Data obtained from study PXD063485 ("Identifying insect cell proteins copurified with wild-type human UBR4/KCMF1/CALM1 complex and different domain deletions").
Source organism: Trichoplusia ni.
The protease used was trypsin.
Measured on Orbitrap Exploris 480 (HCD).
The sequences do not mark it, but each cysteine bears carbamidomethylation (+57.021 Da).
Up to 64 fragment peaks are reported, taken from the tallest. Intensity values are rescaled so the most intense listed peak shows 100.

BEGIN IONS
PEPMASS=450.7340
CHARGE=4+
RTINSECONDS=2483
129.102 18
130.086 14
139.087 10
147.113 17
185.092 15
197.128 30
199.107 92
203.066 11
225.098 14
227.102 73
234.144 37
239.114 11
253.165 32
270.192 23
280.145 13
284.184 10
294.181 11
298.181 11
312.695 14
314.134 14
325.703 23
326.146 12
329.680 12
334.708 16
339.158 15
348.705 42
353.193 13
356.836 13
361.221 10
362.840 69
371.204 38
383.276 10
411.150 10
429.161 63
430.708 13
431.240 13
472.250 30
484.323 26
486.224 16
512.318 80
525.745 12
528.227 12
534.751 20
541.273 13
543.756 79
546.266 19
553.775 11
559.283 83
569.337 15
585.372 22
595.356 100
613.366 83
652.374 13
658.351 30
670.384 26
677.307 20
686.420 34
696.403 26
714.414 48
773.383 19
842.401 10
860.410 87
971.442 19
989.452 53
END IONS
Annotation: 595.356 b5-18 | 199.107 internal TP | 860.410 y8 | 613.366 b5 | 559.283 y5 | 512.318 b4 | 543.756 y10^2 | 227.102 internal PE | 362.840 y10^3 | 429.161 internal PESD | 989.452 y9 | 714.414 b6 | 348.705 b6-18^2 | 371.204 y3 | 234.144 y2 | 686.420 a6 | 253.165 b2-17 | 658.351 y6 | 472.250 y4 | 484.323 a4 | 696.403 b6-18 | 270.192 b2 | 585.372 a5 | 534.751 y10-18^2 | 971.442 y9-18 | 773.383 y7 | 129.102 y1-18 | 147.113 y1 | 486.224 y9-18^2 | 314.134 internal PES | 225.098 internal HS | 130.086 y1-17 | 541.273 y5-18 | 430.708 y8^2 | 280.145 y5^2 | 353.193 y3-18 | 326.146 internal STH | 528.227 internal PESDV | 329.680 y6^2 | 239.114 internal TH | 298.181 b5-18^2 | 203.066 internal SD | 842.401 y8-18 | 383.276 b3
Best hit: LRLETTPESDVSTHSK (confidence 99%)
Matched intensity: 83%
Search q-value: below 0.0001
From protein: Remodeling and spacing factor 1-like (LOC113497447, A0A7E5VXF6)
Residues: 656-671
Organism: Trichoplusia ni